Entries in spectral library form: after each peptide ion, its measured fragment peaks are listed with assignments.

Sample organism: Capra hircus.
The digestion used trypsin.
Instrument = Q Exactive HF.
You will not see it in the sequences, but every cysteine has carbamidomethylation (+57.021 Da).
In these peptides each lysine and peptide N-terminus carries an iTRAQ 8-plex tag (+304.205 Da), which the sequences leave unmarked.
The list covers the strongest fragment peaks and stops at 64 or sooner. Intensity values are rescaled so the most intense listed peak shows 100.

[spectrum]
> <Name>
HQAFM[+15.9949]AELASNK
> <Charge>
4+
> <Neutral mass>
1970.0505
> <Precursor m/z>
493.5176
peak_mz | I(rel) | Ion
:--- | :--- | :---
468.238 | 100 | b5²⁺
394.719 | 75 | b4²⁺
321.186 | 61 | b3²⁺
285.667 | 37 | b2²⁺
451.313 | 34 | y1
380.722 | 34 | 
442.268 | 33 | b1
503.754 | 31 | b6²⁺
201.182 | 27 | 
102.055 | 23 | immonium E
436.238 | 22 | 
305.207 | 21 | 
110.071 | 19 | immonium H
153.108 | 18 | 
568.275 | 17 | b7²⁺
145.101 | 16 | 
101.071 | 16 | immonium Q
219.191 | 15 | 
147.109 | 15 | 
652.389 | 15 | y3
536.277 | 14 | 
788.434 | 14 | b4
641.361 | 14 | b3
203.184 | 13 | 
570.324 | 13 | b2
565.362 | 12 | y2
704.418 | 11 | 
312.496 | 11 | 
227.420 | 10 | 
414.275 | 9 | a1
554.283 | 9 | 
143.103 | 8 | 
157.061 | 8 | 
461.299 | 7 | 
330.149 | 7 | 
221.196 | 7 | 
141.092 | 7 | 
214.088 | 6 | 
418.292 | 6 | 
550.384 | 6 | 
388.284 | 6 | 
175.120 | 5 | 
881.379 | 5 | 
307.186 | 5 | 
546.349 | 5 | 
548.337 | 5 | y2-NH3
348.123 | 5 | int. M[+15.9949]AE
394.223 | 5 | 
575.352 | 5 | 
358.186 | 5 | 
366.152 | 5 | 
171.296 | 4 | 
789.427 | 4 | 
453.330 | 4 | 
232.794 | 4 | 
141.104 | 4 | 
171.319 | 4 | 
357.856 | 4 | 
201.087 | 4 | int. AE
459.722 | 4 | b5-NH3²⁺
403.513 | 4 | 
943.534 | 4 | 
130.050 | 4 | 
170.918 | 4 | 
Match confidence: 99%

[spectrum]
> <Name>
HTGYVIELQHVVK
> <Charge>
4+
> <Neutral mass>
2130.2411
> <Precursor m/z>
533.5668
peak_mz | I(rel) | Ion
:--- | :--- | :---
110.071 | 100 | immonium H
550.383 | 23 | y2
431.739 | 20 | b5²⁺
451.316 | 19 | y1
136.076 | 19 | immonium Y
382.204 | 17 | b4²⁺
368.207 | 15 | 
300.672 | 14 | b3²⁺
221.638 | 13 | b1²⁺
201.182 | 13 | 
291.667 | 12 | b3-H2O²⁺
101.071 | 11 | immonium Q
417.741 | 10 | 
442.267 | 10 | b1
153.108 | 10 | 
649.454 | 9 | y3
552.801 | 9 | b7²⁺
219.192 | 8 | 
147.109 | 8 | 
862.466 | 8 | b5
249.159 | 7 | 
272.162 | 7 | b2²⁺
359.201 | 7 | 
305.209 | 7 | tag ion
763.400 | 7 | b4
203.183 | 6 | 
145.100 | 6 | 
209.140 | 6 | int. HV-CO
243.134 | 6 | int. IE
221.194 | 6 | 
207.640 | 6 | 
278.659 | 6 | 
488.279 | 6 | b6²⁺
786.511 | 5 | y4
408.736 | 5 | 
1104.591 | 5 | b7
422.733 | 5 | b5-H2O²⁺
373.199 | 5 | b4-H2O²⁺
600.338 | 4 | b3
543.797 | 4 | b7-H2O²⁺
322.140 | 4 | int. TGY
237.135 | 4 | int. HV
277.670 | 4 | 
414.272 | 4 | a1
102.055 | 4 | immonium E
141.091 | 4 | 
185.165 | 4 | 
250.149 | 4 | 
163.111 | 4 | 
263.161 | 3 | 
975.550 | 3 | b6
393.759 | 3 | y4²⁺
215.141 | 3 | 
205.190 | 3 | 
249.098 | 3 | 
474.282 | 3 | 
223.201 | 3 | 
235.144 | 3 | 
342.202 | 3 | int. VIE
149.116 | 3 | 
221.100 | 3 | 
159.104 | 3 | 
479.278 | 3 | b6-H2O²⁺
320.160 | 2 | int. GYV
Match confidence: 99%

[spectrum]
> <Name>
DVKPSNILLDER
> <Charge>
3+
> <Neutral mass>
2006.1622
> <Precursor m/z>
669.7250
peak_mz | I(rel) | Ion
:--- | :--- | :---
304.162 | 100 | y2
420.236 | 59 | b1
110.071 | 51 | 
203.184 | 46 | 
1056.571 | 42 | y9
175.119 | 40 | y1
201.182 | 39 | 
147.109 | 26 | 
219.193 | 24 | 
221.195 | 24 | 
625.370 | 23 | b6²⁺
205.190 | 22 | 
476.304 | 21 | b3²⁺
145.103 | 18 | 
141.092 | 17 | 
519.303 | 15 | b2
159.104 | 15 | 
305.209 | 15 | tag ion
451.316 | 15 | 
163.111 | 14 | 
223.201 | 13 | 
153.108 | 11 | 
139.087 | 11 | 
323.218 | 10 | 
157.096 | 10 | 
299.136 | 9 | int. PSN
149.117 | 9 | 
462.304 | 9 | 
165.118 | 9 | 
645.355 | 8 | y5
681.906 | 7 | b7²⁺
647.398 | 7 | 
491.307 | 7 | a2
246.144 | 7 | 
461.301 | 7 | 
959.519 | 6 | y8
851.988 | 6 | 
287.136 | 6 | y2-NH3
945.528 | 6 | 
758.437 | 6 | y6
1398.764 | 5 | 
412.221 | 5 | int. PSNI
1283.740 | 5 | 
872.489 | 5 | y7
536.329 | 5 | 
374.232 | 5 | 
281.125 | 5 | int. PSN-H2O
141.105 | 5 | 
733.422 | 5 | 
667.909 | 5 | 
102.055 | 5 | immonium E
136.075 | 5 | 
525.310 | 5 | 
744.935 | 5 | y10²⁺
518.320 | 5 | 
392.242 | 5 | a1
158.093 | 5 | y1-NH3
112.087 | 4 | immonium R-NH3
286.151 | 4 | y2-H2O
505.327 | 4 | 
322.234 | 4 | 
101.071 | 4 | 
185.121 | 4 | 
269.125 | 4 | 
Match confidence: 99%

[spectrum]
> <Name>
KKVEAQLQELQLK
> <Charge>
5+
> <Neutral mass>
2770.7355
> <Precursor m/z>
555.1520
peak_mz | I(rel) | Ion
:--- | :--- | :---
533.008 | 100 | b6³⁺
451.314 | 63 | y1
613.389 | 38 | b8³⁺
101.071 | 34 | immonium Q
466.644 | 32 | b4³⁺
201.183 | 32 | 
219.192 | 31 | 
564.400 | 29 | y2
385.118 | 29 | 
442.139 | 27 | 
490.322 | 26 | b5³⁺
110.071 | 24 | 
799.010 | 24 | b6²⁺
523.680 | 23 | 
656.404 | 21 | b9³⁺
390.607 | 20 | b2³⁺
495.999 | 19 | 
570.703 | 18 | b7³⁺
532.673 | 18 | 
203.185 | 17 | 
221.195 | 17 | 
153.107 | 16 | 
102.055 | 16 | immonium E
576.383 | 16 | 
305.211 | 15 | tag ion
524.005 | 15 | 
423.628 | 14 | b3³⁺
147.109 | 14 | 
414.146 | 14 | 
141.093 | 13 | 
197.129 | 13 | 
734.980 | 13 | b5²⁺
145.100 | 12 | 
675.430 | 11 | y3-NH3
369.258 | 11 | b1²⁺
396.134 | 11 | 
242.150 | 11 | int. QL
650.729 | 11 | 
357.123 | 10 | 
323.220 | 9 | 
561.376 | 9 | 
699.467 | 9 | b4²⁺
855.555 | 9 | b7²⁺
919.588 | 9 | b8²⁺
692.457 | 9 | y3
205.192 | 8 | 
159.105 | 8 | 
223.202 | 8 | 
131.118 | 7 | 
585.404 | 7 | b2²⁺
136.076 | 7 | 
163.112 | 7 | 
149.116 | 7 | 
646.903 | 6 | 
466.310 | 6 | 
480.995 | 6 | 
613.065 | 6 | 
127.087 | 6 | 
450.312 | 6 | 
570.368 | 6 | 
175.119 | 6 | 
241.082 | 6 | 
350.233 | 6 | 
604.059 | 6 | 
Match confidence: 99%